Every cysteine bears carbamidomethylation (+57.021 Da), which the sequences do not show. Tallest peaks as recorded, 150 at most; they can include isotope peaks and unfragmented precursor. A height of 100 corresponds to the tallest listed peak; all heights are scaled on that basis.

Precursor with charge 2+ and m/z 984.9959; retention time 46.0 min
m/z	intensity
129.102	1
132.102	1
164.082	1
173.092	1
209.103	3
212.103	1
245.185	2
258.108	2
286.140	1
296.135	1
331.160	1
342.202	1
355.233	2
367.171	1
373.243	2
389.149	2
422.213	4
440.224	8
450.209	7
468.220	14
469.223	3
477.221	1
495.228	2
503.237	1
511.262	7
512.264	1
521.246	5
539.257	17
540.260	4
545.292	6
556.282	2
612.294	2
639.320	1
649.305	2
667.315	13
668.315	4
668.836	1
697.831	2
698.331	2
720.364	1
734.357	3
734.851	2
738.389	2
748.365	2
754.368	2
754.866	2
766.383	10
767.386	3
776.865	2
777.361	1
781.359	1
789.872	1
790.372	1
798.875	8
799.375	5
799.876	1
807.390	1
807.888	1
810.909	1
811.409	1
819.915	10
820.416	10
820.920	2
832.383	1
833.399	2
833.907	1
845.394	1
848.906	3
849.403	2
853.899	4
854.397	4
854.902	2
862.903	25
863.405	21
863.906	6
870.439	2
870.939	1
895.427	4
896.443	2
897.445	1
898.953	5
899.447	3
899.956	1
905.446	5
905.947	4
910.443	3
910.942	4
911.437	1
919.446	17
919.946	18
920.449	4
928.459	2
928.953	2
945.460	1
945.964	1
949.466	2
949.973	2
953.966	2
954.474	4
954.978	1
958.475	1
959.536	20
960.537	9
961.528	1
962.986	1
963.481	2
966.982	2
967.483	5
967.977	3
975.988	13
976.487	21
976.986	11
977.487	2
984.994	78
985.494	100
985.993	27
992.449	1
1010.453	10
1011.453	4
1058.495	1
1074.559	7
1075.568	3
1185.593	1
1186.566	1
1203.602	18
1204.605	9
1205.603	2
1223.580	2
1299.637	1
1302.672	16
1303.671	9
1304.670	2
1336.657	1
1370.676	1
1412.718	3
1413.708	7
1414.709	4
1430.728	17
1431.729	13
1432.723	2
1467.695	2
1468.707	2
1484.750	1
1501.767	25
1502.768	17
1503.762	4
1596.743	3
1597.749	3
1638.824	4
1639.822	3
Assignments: precursor²⁺ M+1 = 985.494, precursor²⁺ = 984.994, precursor²⁺ M+2 = 985.993, y13 = 1501.767, b16²⁺ = 862.903, b16²⁺ M+1 = 863.405, precursor-NH3²⁺ = 976.487, y8 = 959.536, b17²⁺ M+1 = 919.946, y10 = 1203.602, b6 = 539.257, b17²⁺ = 919.446, y13 M+1 = 1502.768, y12 = 1430.728, y11 = 1302.672, b5 = 468.220, b7 = 667.315, precursor-H2O²⁺ = 975.988, y12 M+1 = 1431.729, precursor-NH3²⁺ M+1 = 976.986, y14²⁺ = 819.915, b10 = 1010.453, y14²⁺ M+1 = 820.416, b8 = 766.383, y11 M+1 = 1303.671, y10 M+1 = 1204.605, y8 M+1 = 960.537, a5 = 440.224, b15²⁺ = 798.875, b5-H2O = 450.209, y9 = 1074.559, a6 = 511.262, y12-NH3 = 1413.708, b16²⁺ M+2 = 863.906, b15²⁺ M+1 = 799.375, y16²⁺ = 898.953, b6-H2O = 521.246, b17²⁺ M+2 = 920.449, b10 M+1 = 1011.453, y14 = 1638.824, b16-H2O²⁺ = 853.899, b17-H2O²⁺ M+1 = 910.942, b9 = 895.427, b16-H2O²⁺ M+1 = 854.397, y13 M+2 = 1503.762, y12-NH3 M+1 = 1414.709, b6 M+1 = 540.260, b7 M+1 = 668.315, internal-HA = 209.103, y12-H2O = 1412.718, y9 M+1 = 1075.568, y16²⁺ M+1 = 899.447, b17-H2O²⁺ = 910.443, b14²⁺ = 734.357, y14 M+1 = 1639.822, b15 M+1 = 1597.749, b15 = 1596.743, b8 M+1 = 767.386, b5 M+1 = 469.223, b14 = 1467.695, y14²⁺ M+2 = 820.920, a8 = 738.389, y12 M+2 = 1432.723, precursor-NH3²⁺ M+2 = 977.487, y15²⁺ = 870.439, y17²⁺ M+1 = 949.973, y17²⁺ = 949.466, b12 = 1223.580, b14 M+1 = 1468.707, y3-H2O = 355.233, b16-H2O²⁺ M+2 = 854.902, y11 M+2 = 1304.670, b7-H2O = 649.305, y10 M+2 = 1205.603, y3 = 373.243, internal-EQ = 258.108, b12²⁺ = 612.294, y2 = 245.185, internal-MEQ = 389.149, b10-H2O = 992.449, internal-GTHA = 367.171, y14-NH3²⁺ = 811.409, y16²⁺ M+2 = 899.956, y1 = 132.102, y10-H2O = 1185.593, b17-H2O²⁺ M+2 = 911.437, a7 = 639.320, b13 = 1336.657, y10-NH3 = 1186.566, b4 = 331.160, b2 = 173.092, y13-NH3 = 1484.750, b13²⁺ = 668.836, b15²⁺ M+2 = 799.876, internal-GTH = 296.135, b15-H2O²⁺ = 789.872, b3-H2O = 212.103, y14-H2O²⁺ = 810.909, y15²⁺ M+1 = 870.939, a6 M+1 = 512.264, b15-H2O²⁺ M+1 = 790.372
Proposed peptide: ATGTHAQVEDGRLMEQLL 99%
PTMs: none | Calculated monoisotopic mass: 1967.9735 Da | Matched intensity: 89% | Backbone bonds with an ion: 16 of 17 | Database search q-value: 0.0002 | Species: Homo sapiens | Observed mass: 1967.977 Da

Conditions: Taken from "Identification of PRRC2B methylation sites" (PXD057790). Species: Homo sapiens. Sample conditions: strain: HEK 293T; extract: chymotrypsin digest. The protease used was chymotrypsin. Run on Q Exactive, fragmented with HCD.